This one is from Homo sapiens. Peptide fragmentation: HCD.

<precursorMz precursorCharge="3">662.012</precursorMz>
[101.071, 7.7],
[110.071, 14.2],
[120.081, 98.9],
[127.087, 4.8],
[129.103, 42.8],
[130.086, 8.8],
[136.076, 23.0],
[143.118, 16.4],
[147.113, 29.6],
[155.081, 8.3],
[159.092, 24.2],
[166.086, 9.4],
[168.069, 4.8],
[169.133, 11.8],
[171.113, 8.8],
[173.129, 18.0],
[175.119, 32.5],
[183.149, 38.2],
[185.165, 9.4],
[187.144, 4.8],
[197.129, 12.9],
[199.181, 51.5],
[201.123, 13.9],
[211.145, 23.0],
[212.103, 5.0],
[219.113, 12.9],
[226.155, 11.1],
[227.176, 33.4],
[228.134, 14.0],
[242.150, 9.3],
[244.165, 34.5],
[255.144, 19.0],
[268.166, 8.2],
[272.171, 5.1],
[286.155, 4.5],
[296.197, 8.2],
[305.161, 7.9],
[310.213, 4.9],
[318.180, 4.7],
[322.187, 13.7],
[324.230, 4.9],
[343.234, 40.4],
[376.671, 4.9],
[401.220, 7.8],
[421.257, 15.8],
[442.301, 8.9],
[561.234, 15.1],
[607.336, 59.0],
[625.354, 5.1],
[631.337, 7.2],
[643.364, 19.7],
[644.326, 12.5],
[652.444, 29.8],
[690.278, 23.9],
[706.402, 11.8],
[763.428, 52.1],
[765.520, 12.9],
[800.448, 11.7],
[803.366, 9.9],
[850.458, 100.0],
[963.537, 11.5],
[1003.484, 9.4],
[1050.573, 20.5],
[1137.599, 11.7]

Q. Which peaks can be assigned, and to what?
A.
mz,ion
120.081,imm F
159.092,imm W
173.129,SI-CO internal
175.119,y1
199.181,a2
201.123,SI internal
227.176,b2
286.155,VW internal
305.161,y2-NH3
318.180,LFG internal
322.187,y2
421.257,y3
607.336,y4
706.402,y5
763.428,y6
850.458,y7
963.537,y8
1003.484,b10-H2O
1050.573,y9
1137.599,y10

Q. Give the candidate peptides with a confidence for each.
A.
1) ILFGTNNSSSISGVWVFR | confident

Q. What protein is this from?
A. Elongation factor 1-gamma (EEF1G, P26641), residues 361 to 378.

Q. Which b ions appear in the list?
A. b2.

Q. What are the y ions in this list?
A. y1, y2, y3, y4, y5, y6, y7, y8, y9 and y10.